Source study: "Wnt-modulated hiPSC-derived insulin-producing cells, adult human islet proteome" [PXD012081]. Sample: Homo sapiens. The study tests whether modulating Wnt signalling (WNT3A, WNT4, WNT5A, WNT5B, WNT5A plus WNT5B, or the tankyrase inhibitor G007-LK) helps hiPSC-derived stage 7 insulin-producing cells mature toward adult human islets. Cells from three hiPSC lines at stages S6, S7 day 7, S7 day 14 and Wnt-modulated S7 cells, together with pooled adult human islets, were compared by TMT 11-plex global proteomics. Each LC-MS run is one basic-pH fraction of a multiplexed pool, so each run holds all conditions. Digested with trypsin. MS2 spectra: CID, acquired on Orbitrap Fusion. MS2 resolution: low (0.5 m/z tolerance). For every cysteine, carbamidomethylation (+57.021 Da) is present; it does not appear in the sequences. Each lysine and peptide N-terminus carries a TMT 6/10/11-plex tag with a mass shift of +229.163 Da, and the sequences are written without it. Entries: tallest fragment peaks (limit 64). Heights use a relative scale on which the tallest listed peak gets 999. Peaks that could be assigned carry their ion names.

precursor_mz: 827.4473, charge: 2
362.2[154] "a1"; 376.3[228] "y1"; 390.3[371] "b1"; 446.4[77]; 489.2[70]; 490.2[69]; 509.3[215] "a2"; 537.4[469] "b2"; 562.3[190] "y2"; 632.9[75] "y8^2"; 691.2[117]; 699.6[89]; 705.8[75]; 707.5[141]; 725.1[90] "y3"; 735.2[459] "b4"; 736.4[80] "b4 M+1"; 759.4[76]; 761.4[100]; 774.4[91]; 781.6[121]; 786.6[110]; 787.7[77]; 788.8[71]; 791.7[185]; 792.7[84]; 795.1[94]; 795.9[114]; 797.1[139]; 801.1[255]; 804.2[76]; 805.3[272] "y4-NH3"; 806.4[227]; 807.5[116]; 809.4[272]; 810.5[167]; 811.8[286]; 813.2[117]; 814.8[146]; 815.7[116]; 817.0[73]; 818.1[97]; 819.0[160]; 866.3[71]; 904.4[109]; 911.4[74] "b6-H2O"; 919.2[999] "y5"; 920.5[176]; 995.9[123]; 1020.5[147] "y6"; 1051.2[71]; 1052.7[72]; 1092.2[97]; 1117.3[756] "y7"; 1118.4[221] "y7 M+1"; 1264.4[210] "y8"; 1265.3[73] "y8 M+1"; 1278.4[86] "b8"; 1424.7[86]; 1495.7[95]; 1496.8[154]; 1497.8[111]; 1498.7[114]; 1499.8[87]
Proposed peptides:
* CFPTPPYWK, confident
Precursor error: +0.6 ppm
Intensity explained: 49%
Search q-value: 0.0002
Protein: Ral GTPase-activating protein subunit beta (RALGAPB, Q86X10)
Position in protein: 210-218
Taxon: Homo sapiens
Stretches of unproven order: none